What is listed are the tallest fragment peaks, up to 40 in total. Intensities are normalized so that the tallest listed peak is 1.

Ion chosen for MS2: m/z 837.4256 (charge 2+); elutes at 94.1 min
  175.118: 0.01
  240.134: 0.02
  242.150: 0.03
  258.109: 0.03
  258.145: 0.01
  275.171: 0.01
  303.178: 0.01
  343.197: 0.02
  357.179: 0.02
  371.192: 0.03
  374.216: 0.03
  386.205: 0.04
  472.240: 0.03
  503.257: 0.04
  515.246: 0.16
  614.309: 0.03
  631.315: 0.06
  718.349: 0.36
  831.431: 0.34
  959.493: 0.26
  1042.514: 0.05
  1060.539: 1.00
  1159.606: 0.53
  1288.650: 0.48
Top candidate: (+43.01)-TLQEVTQLSQEAQR
How sure: fairly confident, 90%
Other contenders: none found
Modified residues: carbamylation on the N-terminus; Monoisotopic mass: 1672.8380 Da; Share of listed intensity explained: 98%; Bonds covered: 12 of 13; From protein: Trifunctional enzyme subunit alpha, mitochondrial (HADHA, P40939); Position in protein: 112-125; Species: Homo sapiens; Order not fixed by the main ion series: T1-L2
Explained peaks: 175.118 y1, 240.134 b2-H2O, 242.150 int LQ, 258.109 int QE, 258.145 b2, 303.178 y2, 343.197 int TQL, 357.179 int QEV, 371.192 int LQE, 374.216 y3, 386.205 b3, 503.257 y4, 515.246 b4, 614.309 b5, 631.315 y5, 718.349 y6, 831.431 y7, 959.493 y8, 1060.539 y9, 1159.606 y10, 1288.650 y11

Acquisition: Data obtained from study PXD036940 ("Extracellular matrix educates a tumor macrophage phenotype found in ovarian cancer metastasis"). Source organism: Homo sapiens. The sample: clinical group: ovarian cancer metastasis; extract: ECM enrichment, urea solubilization, trypsin digest. The sample was digested using trypsin. Instrument of acquisition: Q Exactive.